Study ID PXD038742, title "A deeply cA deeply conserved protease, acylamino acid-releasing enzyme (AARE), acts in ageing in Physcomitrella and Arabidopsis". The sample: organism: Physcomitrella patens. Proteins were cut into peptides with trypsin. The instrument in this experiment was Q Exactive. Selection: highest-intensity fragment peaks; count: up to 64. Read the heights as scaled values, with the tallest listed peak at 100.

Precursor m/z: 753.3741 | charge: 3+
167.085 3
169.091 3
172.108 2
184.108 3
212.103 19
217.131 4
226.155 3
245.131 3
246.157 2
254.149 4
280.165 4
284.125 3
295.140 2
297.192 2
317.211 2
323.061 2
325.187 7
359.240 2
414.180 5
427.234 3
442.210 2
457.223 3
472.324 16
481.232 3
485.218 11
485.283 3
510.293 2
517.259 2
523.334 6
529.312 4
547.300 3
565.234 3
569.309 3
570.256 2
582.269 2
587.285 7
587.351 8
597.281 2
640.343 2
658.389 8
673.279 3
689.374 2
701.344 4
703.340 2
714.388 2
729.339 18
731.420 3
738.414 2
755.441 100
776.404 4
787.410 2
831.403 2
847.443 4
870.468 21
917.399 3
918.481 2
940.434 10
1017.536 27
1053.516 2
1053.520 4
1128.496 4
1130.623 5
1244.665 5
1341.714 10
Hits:
#1 GMPGVC[Carbamidomethyl]APFPNIFDPADLLAR	99%
Mods: carbamidomethylation on C6
Formula: C102H156N26O28S2
Mass error: -0.8 ppm
Backbone bonds with an ion: 13 of 20
Fragment ions:
184.108: internal PN-CO
212.103: internal PN
217.131: internal PF-CO
245.131: internal PF
246.157: y2
254.149: internal PGV
284.125: internal DPA
325.187: internal PNI
359.240: y3
414.180: internal PGVC[Carbamidomethyl]
442.210: b5
472.324: y4
485.218: internal PGVC[Carbamidomethyl]A
510.293: internal PADLL
569.309: internal PFPNI
582.269: internal PGVC[Carbamidomethyl]AP
587.285: internal PNIFD
587.351: y5
658.389: y6
673.279: b7
738.414: y7-NH3
755.441: y7
870.468: y8
917.399: b9
1017.536: y9
1128.496: b11
1130.623: y10
1244.665: y11
1341.714: y12